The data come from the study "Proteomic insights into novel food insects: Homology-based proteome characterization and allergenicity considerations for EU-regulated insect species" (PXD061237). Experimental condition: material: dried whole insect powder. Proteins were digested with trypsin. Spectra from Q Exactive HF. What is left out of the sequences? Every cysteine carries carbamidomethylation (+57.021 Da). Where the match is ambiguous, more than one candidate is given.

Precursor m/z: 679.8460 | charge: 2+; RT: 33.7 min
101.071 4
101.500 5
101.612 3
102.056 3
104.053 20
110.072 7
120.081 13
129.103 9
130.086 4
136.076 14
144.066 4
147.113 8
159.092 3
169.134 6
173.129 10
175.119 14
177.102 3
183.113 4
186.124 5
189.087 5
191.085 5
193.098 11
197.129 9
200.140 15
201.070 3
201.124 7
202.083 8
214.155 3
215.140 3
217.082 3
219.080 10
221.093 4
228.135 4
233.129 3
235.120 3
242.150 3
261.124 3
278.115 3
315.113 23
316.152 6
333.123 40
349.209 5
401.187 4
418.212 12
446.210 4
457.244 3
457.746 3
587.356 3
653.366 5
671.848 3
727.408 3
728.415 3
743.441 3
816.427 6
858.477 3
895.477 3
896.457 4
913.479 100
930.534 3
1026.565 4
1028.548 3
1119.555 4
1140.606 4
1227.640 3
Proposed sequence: MSNIPYTTIYR
P(correct): 99%
Modifications: none
Error: +5.5 ppm
Matched intensity: 65%
Backbone bonds with an ion: 7 of 10
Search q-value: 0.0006
From protein: Vitellogenin B (A0A4Y5R7W2)
Specificity: one end was not made by the enzyme
What each peak is: 913.48 [y_7]; 333.12 [b_3]; 315.11 [b_3-H2O]; 104.05 [Imm-M]; 200.14 [internal NI-CO]; 175.12 [y_1]; 136.08 [Imm-Y]; 418.21 [a_4]; 219.08 [b_2]; 197.13 [internal TI-H2O]; 202.08 [internal SN]; 816.43 [y_6]; 191.09 [a_2]; 653.37 [y_5]; 446.21 [b_4]; 1026.57 [y_8]; 228.14 [internal NI]; 1140.61 [y_9]; 896.46 [y_7-NH3]; 233.13 [internal PY-CO]; 457.75 [y_7(2+) M+1]; 215.14 [internal TI]; 261.12 [internal PY]; 1227.64 [y_10]; 201.07 [b_2-H2O]; 895.48 [y_7-H2O]; 457.24 [y_7(2+)]